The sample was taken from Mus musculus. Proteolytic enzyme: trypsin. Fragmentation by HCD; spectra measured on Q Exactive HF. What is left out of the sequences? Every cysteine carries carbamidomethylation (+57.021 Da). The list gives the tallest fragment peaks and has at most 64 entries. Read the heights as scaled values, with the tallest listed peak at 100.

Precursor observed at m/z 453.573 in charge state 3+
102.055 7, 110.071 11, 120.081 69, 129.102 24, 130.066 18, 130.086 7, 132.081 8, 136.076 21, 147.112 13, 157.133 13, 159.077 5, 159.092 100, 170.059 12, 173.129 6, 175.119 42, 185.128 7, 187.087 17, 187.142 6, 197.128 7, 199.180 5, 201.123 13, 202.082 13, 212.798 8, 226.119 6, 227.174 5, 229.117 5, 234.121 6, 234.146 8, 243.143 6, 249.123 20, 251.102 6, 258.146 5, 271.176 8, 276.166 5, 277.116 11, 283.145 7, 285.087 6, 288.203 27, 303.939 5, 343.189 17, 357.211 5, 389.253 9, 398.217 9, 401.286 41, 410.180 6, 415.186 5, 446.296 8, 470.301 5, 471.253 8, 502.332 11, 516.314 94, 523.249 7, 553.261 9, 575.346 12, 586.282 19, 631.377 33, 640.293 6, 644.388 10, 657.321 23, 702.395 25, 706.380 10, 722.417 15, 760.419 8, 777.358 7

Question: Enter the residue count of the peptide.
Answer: It has 11 residues.

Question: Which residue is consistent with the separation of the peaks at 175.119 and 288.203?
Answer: Gap: 113.084 | Match: leucine or isoleucine (L/I) | Residue mass: 113.084

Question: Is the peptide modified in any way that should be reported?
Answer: The answer is no.

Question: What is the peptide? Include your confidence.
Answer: NKLDDAWDLLR (99%)

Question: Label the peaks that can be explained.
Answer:
imm(W) 159.092
y1 175.119
LL-CO internal 199.180
LD-CO internal 201.123
b2-NH3 226.119
LL internal 227.174
LD internal 229.117
b2 243.143
y2-NH3 271.176
y2 288.203
y5-NH3²⁺ 343.189
KLD internal 357.211
y3 401.286
b4 471.253
y4 516.314
b5 586.282
b6-NH3 640.293
b6 657.321
y5 702.395

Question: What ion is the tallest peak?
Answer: m/z 159.092, ion imm(W), the immonium ion of tryptophan.

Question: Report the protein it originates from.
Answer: Laminin subunit alpha-2 (Lama2, Q60675), residues 1777 to 1787.

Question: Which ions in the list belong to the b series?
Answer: b2, b4, b5 and b6.

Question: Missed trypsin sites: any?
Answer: Missed sites: 1, after K2.